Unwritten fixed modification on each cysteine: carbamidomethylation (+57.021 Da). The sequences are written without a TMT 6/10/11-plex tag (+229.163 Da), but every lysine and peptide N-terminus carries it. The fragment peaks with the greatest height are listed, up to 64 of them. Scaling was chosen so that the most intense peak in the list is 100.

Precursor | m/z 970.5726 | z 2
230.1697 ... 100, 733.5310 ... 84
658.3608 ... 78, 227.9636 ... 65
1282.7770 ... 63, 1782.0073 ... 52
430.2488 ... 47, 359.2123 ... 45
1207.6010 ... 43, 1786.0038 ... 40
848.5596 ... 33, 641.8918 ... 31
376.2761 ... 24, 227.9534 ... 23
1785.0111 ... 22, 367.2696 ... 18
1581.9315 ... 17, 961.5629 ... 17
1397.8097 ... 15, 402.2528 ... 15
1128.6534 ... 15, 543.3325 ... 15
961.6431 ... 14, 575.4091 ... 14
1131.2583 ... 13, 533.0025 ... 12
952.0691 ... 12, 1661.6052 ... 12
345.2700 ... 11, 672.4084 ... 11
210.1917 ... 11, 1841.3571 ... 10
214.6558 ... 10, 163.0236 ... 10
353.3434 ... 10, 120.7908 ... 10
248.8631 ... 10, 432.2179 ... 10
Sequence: EAIDGTYIDKK (secure)
Modifications: only the fixed ones
Molecular formula: C79[13C]12H149N16[15N]3O26
Calculated monoisotopic mass: 1939.1235 Da
Precursor error: +3.7 ppm
Explained intensity: 62%
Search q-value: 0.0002
Ions assigned:
230.1697 tag ion
733.5310 y2
658.3608 b4
1282.7770 y7
430.2488 b2
359.2123 b1
1207.6010 b9
848.5596 y3
641.8918 y7(2+)
376.2761 y1
1581.9315 y10
961.5629 precursor-H2O(2+)
1397.8097 y8
402.2528 a2
543.3325 b3
961.6431 y4

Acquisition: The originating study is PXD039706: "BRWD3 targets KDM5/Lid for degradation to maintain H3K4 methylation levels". Material from Drosophila melanogaster was analysed. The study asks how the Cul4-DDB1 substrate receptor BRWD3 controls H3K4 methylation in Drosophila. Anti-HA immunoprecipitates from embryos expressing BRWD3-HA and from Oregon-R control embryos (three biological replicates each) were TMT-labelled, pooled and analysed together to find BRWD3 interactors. Recorded for this sample: material: embryos; time: 18-24 h after egg laying; extract: anti-HA immunoprecipitation; mixed conditions: BRWD3-HA IP and Oregon-R control IP, 3 replicates each. Digested with trypsin. How were the spectra acquired? On Orbitrap Fusion, using HCD.